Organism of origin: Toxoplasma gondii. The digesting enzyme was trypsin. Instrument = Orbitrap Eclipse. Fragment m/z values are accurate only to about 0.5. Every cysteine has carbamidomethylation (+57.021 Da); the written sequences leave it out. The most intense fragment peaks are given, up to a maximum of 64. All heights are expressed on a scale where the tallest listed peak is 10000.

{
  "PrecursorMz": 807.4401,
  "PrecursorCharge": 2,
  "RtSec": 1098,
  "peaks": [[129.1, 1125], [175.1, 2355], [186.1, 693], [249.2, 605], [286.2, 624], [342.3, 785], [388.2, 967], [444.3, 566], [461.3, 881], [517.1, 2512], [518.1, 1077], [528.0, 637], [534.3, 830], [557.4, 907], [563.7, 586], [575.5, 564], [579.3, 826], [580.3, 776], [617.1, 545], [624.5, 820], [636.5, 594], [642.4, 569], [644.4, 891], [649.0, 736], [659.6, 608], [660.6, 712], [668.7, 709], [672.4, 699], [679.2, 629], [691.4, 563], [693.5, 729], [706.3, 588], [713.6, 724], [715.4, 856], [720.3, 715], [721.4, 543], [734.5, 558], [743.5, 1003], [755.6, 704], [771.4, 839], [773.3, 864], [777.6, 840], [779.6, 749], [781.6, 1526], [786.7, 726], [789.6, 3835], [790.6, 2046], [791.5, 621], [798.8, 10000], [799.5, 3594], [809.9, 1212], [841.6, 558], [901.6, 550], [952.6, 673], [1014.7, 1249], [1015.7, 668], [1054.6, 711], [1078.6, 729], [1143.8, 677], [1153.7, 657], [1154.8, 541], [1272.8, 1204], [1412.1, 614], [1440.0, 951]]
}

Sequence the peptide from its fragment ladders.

The precursor, m/z 807.4401 with charge state 2+, has neutral mass 1612.866 Da.

y ions, from the C-terminus, starting at water plus a proton (19.018):
y1 175.1: +156.1 = R
y(n) 461.3: +286.2 = an unread stretch
y(n) 659.6: +198.3 = possibly P + T, or V + V
y(n) 773.3: +113.7 = N
y(n) 901.6: +128.3 = K/Q
y(n) 1014.7: +113.1 = L/I
y(n) 1143.8: +129.1 = E
y(n) 1272.8: +129.0 = E
The gap from the last y ion to the whole peptide (MH+) is 341.1, which corresponds to an unread stretch

b ions in order from the N-terminus, measured from a proton (1.007):
b2 186.1: +185.1 = possibly A + N, or G + K/Q
b3 342.3: +156.2 = R
b(n) 713.6: +371.3 = an unread stretch
b(n) 841.6: +128.0 = K/Q
b(n) 1054.6: +213.0 = possibly G + R, or N + V
b(n) 1153.7: +99.1 = V
b(n) 1440.0: +286.3 = an unread stretch
Remainder from the last b ion to MH+ minus water: 155.9 = R

b 1054.6 plus y 659.6 differs from the neutral mass plus two protons by 99.3 = V

The steps fix [185.1]REEL(K/Q)NVV[286.3]R, where a mass stands for residues that they leave open. Any L could be I.

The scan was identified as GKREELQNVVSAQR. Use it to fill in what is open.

GK accounts for the 185.1 gap (calc. 185.116).
SAQ accounts for the 286.3 gap (calc. 286.128).
The peptide's calculated mass is 1612.865 Da.

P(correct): 99%
Labelled peaks: y1 = 175.1, y4 = 461.3, y6 = 659.6, y7 = 773.3, y8 = 901.6, y9 = 1014.7, y10 = 1143.8, y11 = 1272.8, b2 = 186.1, b3 = 342.3, b6 = 713.6, b7 = 841.6, b9 = 1054.6, b10 = 1153.7, b13 = 1440.0, y2-17 = 286.2, y4-17 = 444.3, y6-17 = 642.4, precursor-18^2 = 798.8, y9 13C = 1015.7, b10 13C = 1154.8